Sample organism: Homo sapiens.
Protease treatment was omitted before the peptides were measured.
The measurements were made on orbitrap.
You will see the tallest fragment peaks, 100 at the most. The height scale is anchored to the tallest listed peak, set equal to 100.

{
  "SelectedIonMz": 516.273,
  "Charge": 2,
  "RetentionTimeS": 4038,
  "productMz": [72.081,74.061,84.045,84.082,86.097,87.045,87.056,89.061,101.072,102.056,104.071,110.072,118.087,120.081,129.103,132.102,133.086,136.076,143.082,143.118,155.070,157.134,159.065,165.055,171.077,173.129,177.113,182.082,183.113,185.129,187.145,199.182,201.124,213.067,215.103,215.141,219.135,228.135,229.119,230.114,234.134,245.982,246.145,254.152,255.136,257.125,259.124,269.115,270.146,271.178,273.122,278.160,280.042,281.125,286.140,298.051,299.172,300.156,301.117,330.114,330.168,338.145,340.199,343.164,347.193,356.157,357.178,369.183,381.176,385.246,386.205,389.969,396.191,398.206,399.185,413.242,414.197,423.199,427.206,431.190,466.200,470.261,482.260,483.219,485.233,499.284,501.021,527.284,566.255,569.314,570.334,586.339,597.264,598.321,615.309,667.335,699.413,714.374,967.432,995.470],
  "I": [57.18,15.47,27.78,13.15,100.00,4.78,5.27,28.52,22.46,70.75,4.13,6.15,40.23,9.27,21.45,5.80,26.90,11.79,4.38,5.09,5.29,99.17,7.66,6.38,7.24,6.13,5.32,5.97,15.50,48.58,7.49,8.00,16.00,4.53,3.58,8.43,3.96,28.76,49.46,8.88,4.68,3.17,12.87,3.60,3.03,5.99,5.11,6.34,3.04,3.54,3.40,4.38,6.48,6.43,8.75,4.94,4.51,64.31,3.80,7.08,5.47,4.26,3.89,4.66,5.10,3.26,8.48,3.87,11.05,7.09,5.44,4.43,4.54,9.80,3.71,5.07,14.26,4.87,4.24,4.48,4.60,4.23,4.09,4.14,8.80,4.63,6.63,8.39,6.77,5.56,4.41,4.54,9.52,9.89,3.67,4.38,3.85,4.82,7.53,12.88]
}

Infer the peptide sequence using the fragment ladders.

The precursor is at m/z 516.273, its charge is 2+, and its neutral mass is 1030.531 Da.

Beginning at water plus a proton (19.018), read the y ions from the C-terminus:
y1 118.087: +99.069 = V
y2 246.145: +128.058 = Q
y3 347.193: +101.048 = T
Whole peptide (MH+) minus the last y ion: 684.35 = a gap, left open

b ions in order from the N-terminus, measured from a proton (1.007):
b2 185.129: +184.122 = possibly A + L/I
b3 300.156: +115.027 = D
b4 413.242: +113.086 = L/I
b5 470.261: +57.019 = G
b6 527.284: +57.023 = G
b7 598.321: +71.037 = A

Joining the ladders at b 598.321 and y 347.193: 87.03 = S

The steps fix {184.122}DLGGASTQV, where a mass stands for residues that they leave open. Mass does not tell L from I, so L stands for either.

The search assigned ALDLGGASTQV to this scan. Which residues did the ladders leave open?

AL accounts for the 184.122 gap (calc. 184.121).
The peptide's calculated mass is 1030.529 Da.

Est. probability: 99%
Peak annotations:
y1 118.087
y2 246.145
y3 347.193
b2 185.129
b3 300.156
b4 413.242
b5 470.261
b6 527.284
b7 598.321
y2-H2O 228.135
y2-NH3 229.119
y3-NH3 330.168
y8-H2O 714.374
a2 157.134
a4 385.246
internal TQ 230.114
internal GGAS 273.122
internal DLG 286.140
internal LGGA 299.172
internal DLGG 343.164
imm(V) 72.081
imm(T) 74.061
imm(Q-NH3) 84.045
imm(L/I) 86.097
imm(Q) 101.072